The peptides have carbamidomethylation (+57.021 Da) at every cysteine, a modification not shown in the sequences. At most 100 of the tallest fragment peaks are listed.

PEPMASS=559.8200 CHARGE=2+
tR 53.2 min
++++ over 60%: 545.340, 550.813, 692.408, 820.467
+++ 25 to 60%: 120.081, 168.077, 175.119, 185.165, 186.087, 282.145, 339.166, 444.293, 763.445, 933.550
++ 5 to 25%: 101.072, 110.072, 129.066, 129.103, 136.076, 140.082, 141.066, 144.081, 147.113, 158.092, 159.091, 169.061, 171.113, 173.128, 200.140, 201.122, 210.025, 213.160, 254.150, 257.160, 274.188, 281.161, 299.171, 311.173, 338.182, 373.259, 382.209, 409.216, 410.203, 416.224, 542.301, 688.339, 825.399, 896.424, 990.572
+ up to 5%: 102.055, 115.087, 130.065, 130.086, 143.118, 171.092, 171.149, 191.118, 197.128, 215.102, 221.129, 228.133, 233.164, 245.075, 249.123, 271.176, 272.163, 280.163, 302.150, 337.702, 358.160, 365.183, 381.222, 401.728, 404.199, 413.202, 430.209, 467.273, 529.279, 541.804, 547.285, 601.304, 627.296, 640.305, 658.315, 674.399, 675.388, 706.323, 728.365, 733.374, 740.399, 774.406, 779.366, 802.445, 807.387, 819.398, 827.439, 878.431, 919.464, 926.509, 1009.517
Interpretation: QGLGAFTAVVR
Posterior probability: 99%
Lower-ranked matches: none found
Matched intensity: 72%; Bond coverage: 10 of 10; Specificity: one end was not made by the enzyme; Order not fixed by the main ion series: none
Peak annotations: 175.119 (y1), 274.188 (y2), 373.259 (y3), 444.293 (y4), 545.340 (y5), 692.408 (y6), 763.445 (y7), 820.467 (y8), 933.550 (y9), 990.572 (y10), 186.087 (b2), 299.171 (b3), 257.160 (y2-17), 674.399 (y6-18), 675.388 (y6-17), 337.702 (y6-18^2), 401.728 (y8-18^2), 168.077 (b2-18), 169.061 (b2-17), 281.161 (b3-18), 282.145 (b3-17), 338.182 (b4-18), 339.166 (b4-17), 409.216 (b5-18), 410.203 (b5-17), 658.315 (b7-17), 728.365 (b8-18), 827.439 (b9-18), 926.509 (b10-18), 101.072 (a1), 158.092 (a2), 271.176 (a3), 550.813 (precursor-18^2), 129.066 (internal GA), 143.118 (internal GL-28), 171.113 (internal GL), 221.129 (internal FT-28), 228.133 (internal GLG), 249.123 (internal FT), 120.081 (imm(F))

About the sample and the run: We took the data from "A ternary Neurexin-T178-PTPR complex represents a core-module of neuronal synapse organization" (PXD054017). The study covers Mus musculus and Rattus norvegicus. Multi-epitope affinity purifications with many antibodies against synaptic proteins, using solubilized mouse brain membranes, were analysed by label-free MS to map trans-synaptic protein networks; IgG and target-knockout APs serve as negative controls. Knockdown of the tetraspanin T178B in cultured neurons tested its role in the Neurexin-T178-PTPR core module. The peptides come from proteins digested with trypsin.